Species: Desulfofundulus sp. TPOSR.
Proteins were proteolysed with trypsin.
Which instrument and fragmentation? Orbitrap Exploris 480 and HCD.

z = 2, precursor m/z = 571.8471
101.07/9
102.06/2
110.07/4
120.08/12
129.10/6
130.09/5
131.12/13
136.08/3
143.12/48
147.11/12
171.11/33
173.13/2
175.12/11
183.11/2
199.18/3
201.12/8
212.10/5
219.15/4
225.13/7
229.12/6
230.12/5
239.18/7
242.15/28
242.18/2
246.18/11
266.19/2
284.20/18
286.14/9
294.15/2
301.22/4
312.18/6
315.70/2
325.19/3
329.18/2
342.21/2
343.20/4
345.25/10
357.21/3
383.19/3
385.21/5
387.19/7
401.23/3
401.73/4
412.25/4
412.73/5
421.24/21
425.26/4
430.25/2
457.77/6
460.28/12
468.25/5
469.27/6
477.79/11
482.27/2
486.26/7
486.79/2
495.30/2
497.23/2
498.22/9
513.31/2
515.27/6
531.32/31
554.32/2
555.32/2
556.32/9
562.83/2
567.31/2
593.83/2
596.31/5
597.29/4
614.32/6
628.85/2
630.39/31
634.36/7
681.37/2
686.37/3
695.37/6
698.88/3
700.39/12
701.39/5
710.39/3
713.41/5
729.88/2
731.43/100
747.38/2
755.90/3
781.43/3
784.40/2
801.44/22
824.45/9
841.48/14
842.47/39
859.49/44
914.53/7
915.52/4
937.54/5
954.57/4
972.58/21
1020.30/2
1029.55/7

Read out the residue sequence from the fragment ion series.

The uncharged mass of the precursor at m/z 571.8471 (2+) is 1141.680 Da.

y series from the C-terminal end, starting value H2O + H+ (19.018):
y1 147.11: +128.09 = K
y2 246.18: +99.07 = V
y3 345.25: +99.07 = V
y4 460.28: +115.03 = D
y5 531.32: +71.04 = A
y6 630.39: +99.07 = V
y7 731.43: +101.04 = T
y8 859.49: +128.06 = Q
y9 972.58: +113.09 = L/I
MH+ exceeds the last y ion by 170.11, corresponding to a gap that could be A + V, or G + L/I

b-ion ladder, read starting at the N-terminus, from a single proton (1.007):
b2 171.11: +170.10 = a gap that could be A + V, or G + L/I
b3 284.20: +113.09 = L/I
b5 513.31: +229.11 = a gap that could be Q + T

What the steps support is [170.10 Da]LQTVADVVK; they leave the rest open. Any L could be I.

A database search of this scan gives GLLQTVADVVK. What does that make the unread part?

170.10 Da is GL, whose residues add up to 170.106.
The whole peptide comes to 1141.671 Da, against 1141.680 measured.

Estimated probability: 99%
Annotated peaks:
| m/z | ion |
|---|---|
| 731.43 | y7 |
| 143.12 | a2 |
| 859.49 | y8 |
| 842.47 | y8-NH3 |
| 171.11 | b2 |
| 531.32 | y5 |
| 630.39 | y6 |
| 242.15 | int(LQ) |
| 421.24 | y8-H2O^2 |
| 972.58 | y9 |
| 284.20 | b3 |
| 841.48 | y8-H2O |
| 147.11 | y1 |
| 460.28 | y4 |
| 246.18 | y2 |
| 477.79 | y9-H2O^2 |
| 345.25 | y3 |
| 286.14 | int(VAD) |
| 101.07 | imm Q |
| 201.12 | int(TV) |
| 387.19 | int(TVAD) |
| 129.10 | y1-H2O |
| 385.21 | int(VADV) |
| 230.12 | int(QT) |
| 130.09 | y1-NH3 |
| 212.10 | int(QT-H2O) |
| 343.20 | int(LQT) |
| 954.57 | y9-H2O |
| 325.19 | int(LQT-H2O) |
| 357.21 | y7-H2O^2 |
| 513.31 | b5 |
| 173.13 | int(TV-CO) |
| 495.30 | b5-H2O |
| 430.25 | y8^2 |
| 329.18 | int(QTV) |
| 266.19 | b3-H2O |
| 183.11 | int(TV-H2O) |
| 486.79 | y9^2 |
| 315.70 | y6^2 |